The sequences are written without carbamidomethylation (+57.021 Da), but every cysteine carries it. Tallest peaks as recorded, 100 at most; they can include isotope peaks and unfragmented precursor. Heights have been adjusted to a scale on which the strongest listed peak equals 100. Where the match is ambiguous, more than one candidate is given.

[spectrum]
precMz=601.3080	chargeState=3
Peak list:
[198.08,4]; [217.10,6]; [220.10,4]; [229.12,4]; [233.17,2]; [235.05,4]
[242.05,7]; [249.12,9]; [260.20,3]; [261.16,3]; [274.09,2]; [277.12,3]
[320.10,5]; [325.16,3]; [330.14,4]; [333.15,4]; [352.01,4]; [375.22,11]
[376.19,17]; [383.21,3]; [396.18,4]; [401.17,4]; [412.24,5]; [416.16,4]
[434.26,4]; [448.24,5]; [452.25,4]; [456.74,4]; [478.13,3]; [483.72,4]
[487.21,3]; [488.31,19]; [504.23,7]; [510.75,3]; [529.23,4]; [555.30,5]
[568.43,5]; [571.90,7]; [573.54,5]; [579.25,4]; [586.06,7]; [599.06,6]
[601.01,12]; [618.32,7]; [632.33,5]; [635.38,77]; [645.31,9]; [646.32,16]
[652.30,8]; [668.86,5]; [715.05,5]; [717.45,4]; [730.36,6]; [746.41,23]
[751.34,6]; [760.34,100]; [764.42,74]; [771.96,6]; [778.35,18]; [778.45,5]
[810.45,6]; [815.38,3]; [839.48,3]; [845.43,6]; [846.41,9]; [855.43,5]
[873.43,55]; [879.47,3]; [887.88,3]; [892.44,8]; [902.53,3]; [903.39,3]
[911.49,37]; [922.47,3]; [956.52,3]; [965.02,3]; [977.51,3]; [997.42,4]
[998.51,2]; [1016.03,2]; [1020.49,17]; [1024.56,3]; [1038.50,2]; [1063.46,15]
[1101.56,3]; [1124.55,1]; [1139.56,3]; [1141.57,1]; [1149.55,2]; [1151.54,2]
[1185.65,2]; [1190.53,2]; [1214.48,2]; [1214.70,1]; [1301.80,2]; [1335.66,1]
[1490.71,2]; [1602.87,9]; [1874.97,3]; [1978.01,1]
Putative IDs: {"EPWHLDIFEFLDLK": "very strong"}
Modified residues: none | Formula: C88H124N18O23 | Bonds covered: 7 of 13 | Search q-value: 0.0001 | Protein: Ribonucleoside-diphosphate reductase large subunit (Rrm1, P07742) | Protein's organism: Mus musculus
Matched peaks:
260.20	y2
375.22	y3
488.31	y4
635.38	y5
764.42	y6
911.49	y7
1024.56	y8
778.35	b6
1038.50	b8
746.41	y6-H2O
645.31	b5-H2O
760.34	b6-H2O
873.43	b7-H2O
1020.49	b8-H2O
510.75	b8-H2O(2+)
1149.55	b9-H2O
229.12	internal-LD
233.17	internal-IF-CO
261.16	internal-IF
277.12	internal-FE
376.19	internal-DIF

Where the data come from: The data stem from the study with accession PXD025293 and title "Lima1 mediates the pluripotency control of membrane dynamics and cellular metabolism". The sample material stems from Mus musculus. Sample conditions: treatment: proximity-dependent biotinylation of Lima1 interactors; extract: anti-biotin antibody enrichment of biotinylated peptides. Digestion enzyme: trypsin. The instrument used was timsTOF Pro. Fragment peaks have been charge-reduced to 1+ wherever their charge could be determined.